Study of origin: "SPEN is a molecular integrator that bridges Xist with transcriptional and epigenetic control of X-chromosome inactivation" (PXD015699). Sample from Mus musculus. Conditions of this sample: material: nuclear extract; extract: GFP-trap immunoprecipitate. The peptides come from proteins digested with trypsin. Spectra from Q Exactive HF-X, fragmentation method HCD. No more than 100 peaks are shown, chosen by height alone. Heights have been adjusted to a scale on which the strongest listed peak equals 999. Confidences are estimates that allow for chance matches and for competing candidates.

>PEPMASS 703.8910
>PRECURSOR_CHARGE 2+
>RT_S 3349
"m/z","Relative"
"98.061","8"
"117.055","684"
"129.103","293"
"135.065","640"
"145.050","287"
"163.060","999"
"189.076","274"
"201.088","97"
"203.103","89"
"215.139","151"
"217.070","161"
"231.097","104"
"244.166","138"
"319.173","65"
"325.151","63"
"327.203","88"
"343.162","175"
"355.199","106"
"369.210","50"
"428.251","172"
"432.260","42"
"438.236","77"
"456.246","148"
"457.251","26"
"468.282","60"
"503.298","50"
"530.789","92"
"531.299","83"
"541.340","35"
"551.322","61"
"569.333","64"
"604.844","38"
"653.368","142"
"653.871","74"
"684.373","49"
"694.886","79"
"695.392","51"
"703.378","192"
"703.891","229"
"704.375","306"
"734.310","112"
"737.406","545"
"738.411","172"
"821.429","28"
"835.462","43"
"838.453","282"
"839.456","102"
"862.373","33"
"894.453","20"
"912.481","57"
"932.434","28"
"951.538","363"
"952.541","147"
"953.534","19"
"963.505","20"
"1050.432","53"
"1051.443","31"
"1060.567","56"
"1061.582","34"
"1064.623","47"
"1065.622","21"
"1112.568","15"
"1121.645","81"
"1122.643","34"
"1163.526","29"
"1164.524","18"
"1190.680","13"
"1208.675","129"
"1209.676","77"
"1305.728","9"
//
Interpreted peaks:
319.173,y3
325.151,b4-H2O
343.162,b4
355.199,int. PSGI
369.210,y7++
428.251,a5
432.260,y4
438.236,b5-H2O
456.246,b5
457.251,b5 iso1
468.282,int. PSGIL
503.298,y5
551.322,b6-H2O
569.333,b6
604.844,y12++
653.368,y13++
653.871,y13++ iso1
694.886,precursor-H2O++
695.392,precursor-H2O++ iso1
703.891,precursor++
737.406,y7
738.411,y7 iso1
821.429,y8-NH3
838.453,y8
839.456,y8 iso1
951.538,y9
952.541,y9 iso1
1064.623,y10
1065.622,y10 iso1
1121.645,y11
1122.643,y11 iso1
1208.675,y12
1209.676,y12 iso1
1305.728,y13
Peptide matches:
  TPSGILTPHALGSR (0.99)
Mods: none; Calculated monoisotopic mass: 1405.7678 Da; Precursor mass error: -0.2 ppm; Share of listed intensity explained: 42%; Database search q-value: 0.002; From protein: 5'-3' exoribonuclease 2 (Xrn2, Q9DBR1); Protein positions: 433-446; Organism: Mus musculus; Residues the ladder does not order: P8-H9, G12-R14